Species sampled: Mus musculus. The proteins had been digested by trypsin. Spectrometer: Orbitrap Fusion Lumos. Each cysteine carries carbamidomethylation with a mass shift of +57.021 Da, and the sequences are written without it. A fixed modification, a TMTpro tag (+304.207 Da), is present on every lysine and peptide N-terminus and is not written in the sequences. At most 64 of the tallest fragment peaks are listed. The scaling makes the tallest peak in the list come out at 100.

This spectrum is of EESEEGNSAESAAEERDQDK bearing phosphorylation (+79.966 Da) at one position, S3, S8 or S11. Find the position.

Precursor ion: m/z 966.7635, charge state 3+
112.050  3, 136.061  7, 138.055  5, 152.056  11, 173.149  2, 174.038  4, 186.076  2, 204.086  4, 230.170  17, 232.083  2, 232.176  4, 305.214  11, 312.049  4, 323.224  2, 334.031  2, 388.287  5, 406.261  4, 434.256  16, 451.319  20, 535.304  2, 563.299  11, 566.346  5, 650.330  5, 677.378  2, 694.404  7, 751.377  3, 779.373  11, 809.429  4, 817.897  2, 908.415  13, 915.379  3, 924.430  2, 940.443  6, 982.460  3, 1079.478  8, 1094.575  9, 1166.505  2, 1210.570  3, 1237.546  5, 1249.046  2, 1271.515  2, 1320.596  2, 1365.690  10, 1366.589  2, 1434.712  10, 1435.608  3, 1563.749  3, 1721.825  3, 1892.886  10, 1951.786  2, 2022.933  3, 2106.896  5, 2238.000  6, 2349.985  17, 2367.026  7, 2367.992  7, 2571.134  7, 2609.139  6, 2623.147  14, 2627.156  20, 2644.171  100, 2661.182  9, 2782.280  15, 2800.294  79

site: S11 | peptide: EESEEGNSAES(ph)AAEERDQDK. Placement on S11 fits b8 at 1166.505, b9 at 1237.546 and b10 at 1366.589; placement on S8 does not. S11 fits b4 at 779.373, b5 at 908.415 and b7 at 1079.478; the alternative, S3, fails to.

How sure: high, 99%
Assigned peaks: intact tag = 305.214, a1 = 406.261, b1 = 434.256, y1 = 451.319, a2 = 535.304, b2 = 563.299, y2 = 566.346, b3 = 650.330, y3-NH3 = 677.378, y3 = 694.404, a4 = 751.377, b4 = 779.373, y4 = 809.429, y12-H3PO4²⁺ = 817.897, b5 = 908.415, b7 = 1079.478, y6 = 1094.575, b8 = 1166.505, b9 = 1237.546, y9 = 1365.690, b10 = 1366.589, y10-H3PO4 = 1434.712, b11-H3PO4 = 1435.608, y11-H3PO4 = 1563.749, y13-H3PO4 = 1721.825, y15-H3PO4 = 1892.886, b17-H3PO4 = 2106.896, y18-H3PO4 = 2238.000, b19-H3PO4 = 2349.985, y19-H3PO4 = 2367.026